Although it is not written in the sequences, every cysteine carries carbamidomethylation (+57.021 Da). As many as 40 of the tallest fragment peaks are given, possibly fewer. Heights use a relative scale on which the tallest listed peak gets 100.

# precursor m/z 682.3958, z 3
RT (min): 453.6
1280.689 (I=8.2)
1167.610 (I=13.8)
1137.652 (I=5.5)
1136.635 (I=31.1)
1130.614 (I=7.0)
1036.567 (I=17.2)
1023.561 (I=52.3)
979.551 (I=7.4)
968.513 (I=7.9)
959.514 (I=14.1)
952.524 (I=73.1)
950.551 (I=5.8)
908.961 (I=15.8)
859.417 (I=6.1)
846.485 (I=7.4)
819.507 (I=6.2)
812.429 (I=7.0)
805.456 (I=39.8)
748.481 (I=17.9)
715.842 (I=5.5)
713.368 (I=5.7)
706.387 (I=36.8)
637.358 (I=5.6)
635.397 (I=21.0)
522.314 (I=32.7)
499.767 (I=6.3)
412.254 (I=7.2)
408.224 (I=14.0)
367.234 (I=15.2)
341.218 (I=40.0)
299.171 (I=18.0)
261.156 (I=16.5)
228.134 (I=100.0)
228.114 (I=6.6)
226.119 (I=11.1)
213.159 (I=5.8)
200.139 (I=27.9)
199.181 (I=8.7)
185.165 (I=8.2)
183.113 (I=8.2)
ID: VVSGNPKLNLAFVANLFNK, probability 90%
PTMs: none
Theoretical neutral mass: 2044.1469 Da
Precursor mass error: +9.1 ppm
Order taken from the database: V1-N9, A14-L16, N18-K19
Interpreted peaks: 261.156 y2; 299.171 NLA internal; 341.218 LNL internal; 408.224 y3; 412.254 LNLA internal; 706.387 y6; 805.456 y7; 952.524 y8; 1023.561 y9; 1136.635 y10

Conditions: The biological material was derived from Homo sapiens. Conditions of this sample: material: cell lysate tryptic digest; method: 1D RP UHPLC-MS/MS, 600 min gradient. Fragmentation was carried out by HCD.